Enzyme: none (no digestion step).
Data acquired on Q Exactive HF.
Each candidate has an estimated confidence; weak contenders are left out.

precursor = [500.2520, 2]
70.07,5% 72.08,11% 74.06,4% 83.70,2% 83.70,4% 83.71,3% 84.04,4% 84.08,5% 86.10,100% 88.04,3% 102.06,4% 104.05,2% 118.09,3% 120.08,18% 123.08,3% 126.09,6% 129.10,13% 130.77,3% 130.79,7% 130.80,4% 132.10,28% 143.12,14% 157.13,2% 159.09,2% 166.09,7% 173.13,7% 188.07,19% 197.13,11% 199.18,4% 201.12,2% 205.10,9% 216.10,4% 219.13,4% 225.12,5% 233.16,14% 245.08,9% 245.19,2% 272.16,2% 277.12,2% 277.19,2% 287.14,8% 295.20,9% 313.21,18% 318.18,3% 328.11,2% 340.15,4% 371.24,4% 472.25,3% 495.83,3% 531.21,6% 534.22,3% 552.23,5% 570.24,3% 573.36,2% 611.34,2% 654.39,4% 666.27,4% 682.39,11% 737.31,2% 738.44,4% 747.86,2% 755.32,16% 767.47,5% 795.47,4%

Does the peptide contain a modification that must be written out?
Modified: yes (cyclisation to pyroglutamate on the N-terminus).

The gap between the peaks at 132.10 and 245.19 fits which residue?
The gap amounts to 113.09; the matching residue is leucine or isoleucine (L/I) at residue mass 113.08.

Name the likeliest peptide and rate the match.
(pyro)-QLDETNALL (confidence 0.98)

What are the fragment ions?
T immonium (74.06) | a(1) (84.04) | L/I immonium (86.10) | D immonium (88.04) | E immonium (102.06) | y(1) (132.10) | a(2) (197.13) | b(2) (225.12) | y(2) (245.19) | int TNA (287.14) | b(3) (340.15) | b(5)-H2O (552.23) | b(5) (570.24) | b(6)-H2O (666.27) | b(7)-H2O (737.31) | b(7) (755.32)

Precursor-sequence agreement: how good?
theoretical_mz=500.2533; error=-2.6 ppm.

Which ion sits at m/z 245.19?
m/z 245.19 is identified as y(2), representing the last 2 residues (LL), charge 1+.